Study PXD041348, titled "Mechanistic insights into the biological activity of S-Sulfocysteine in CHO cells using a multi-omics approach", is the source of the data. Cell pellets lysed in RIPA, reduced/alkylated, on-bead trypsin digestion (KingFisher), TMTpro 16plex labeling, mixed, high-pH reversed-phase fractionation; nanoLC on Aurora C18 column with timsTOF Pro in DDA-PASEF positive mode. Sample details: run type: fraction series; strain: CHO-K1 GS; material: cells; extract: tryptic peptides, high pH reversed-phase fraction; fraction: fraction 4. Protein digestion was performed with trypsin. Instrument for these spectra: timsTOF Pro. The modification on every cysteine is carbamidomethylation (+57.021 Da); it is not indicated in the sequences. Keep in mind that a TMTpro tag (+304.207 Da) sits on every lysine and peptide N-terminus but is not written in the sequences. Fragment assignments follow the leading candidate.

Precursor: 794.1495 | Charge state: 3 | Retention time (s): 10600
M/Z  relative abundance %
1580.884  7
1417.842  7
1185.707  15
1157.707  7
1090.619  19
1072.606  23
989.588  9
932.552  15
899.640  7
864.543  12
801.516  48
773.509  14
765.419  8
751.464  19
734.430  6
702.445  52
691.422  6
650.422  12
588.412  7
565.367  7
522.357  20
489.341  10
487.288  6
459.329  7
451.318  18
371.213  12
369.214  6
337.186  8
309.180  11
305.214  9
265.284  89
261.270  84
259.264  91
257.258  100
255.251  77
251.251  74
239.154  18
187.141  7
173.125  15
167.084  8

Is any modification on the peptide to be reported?
No, there is none to report.

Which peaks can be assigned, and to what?
451.318 = y(1) +K, 522.357 = y(2) +A, 650.422 = y(3) +Q, 751.464 = y(4) +T, 864.543 = y(5) +L, 489.341 = b(2) +LA, 588.412 = b(3) +V, 702.445 = b(4) +N, 801.516 = b(5) +V, 932.552 = b(6) +M, 989.588 = b(7) +G, 1090.619 = b(8) +T, 1417.842 = b(11) +LLT, 734.430 = y(4)-NH3, 1072.606 = b(8)-H2O, 1185.707 = b(9)-H2O, 305.214 = whole tag

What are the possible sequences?
LAVNVMGTLLTVLTQAK
Confidence: confident

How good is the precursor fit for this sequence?
Error -6.4 ppm vs. calculated m/z 794.1546.

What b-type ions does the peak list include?
b2, b3, b4, b5, b6, b7, b8 and b11.